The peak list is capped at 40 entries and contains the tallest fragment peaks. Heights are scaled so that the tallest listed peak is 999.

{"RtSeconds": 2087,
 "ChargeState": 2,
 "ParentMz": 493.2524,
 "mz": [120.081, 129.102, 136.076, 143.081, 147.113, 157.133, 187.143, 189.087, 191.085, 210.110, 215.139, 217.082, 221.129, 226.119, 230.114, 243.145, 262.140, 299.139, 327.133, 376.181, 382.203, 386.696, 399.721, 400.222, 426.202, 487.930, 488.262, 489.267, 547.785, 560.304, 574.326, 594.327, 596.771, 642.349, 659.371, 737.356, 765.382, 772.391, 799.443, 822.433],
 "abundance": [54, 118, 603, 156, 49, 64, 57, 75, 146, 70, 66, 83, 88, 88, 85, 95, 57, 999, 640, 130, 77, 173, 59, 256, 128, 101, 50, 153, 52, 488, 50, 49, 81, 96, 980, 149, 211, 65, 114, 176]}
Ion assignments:
136.076 → immonium Y
243.145 → int NK
262.140 → y2
299.139 → a2
327.133 → b2
376.181 → y3
426.202 → b3
489.267 → y4
560.304 → y5
642.349 → y6-NH3
659.371 → y6
822.433 → y7
Peptide: YYVALNKD - confident
Modifications: none
Calculated monoisotopic mass: 984.4916 Da
Mass error: -1.4 ppm
Matched intensity: 63%
Bond coverage: 6 of 7
Precursor neutral mass: 984.490 Da
Residues whose order the peaks leave open: K7-D8

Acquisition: The origin of the sample is Homo sapiens. Note that fragmentation was by HCD.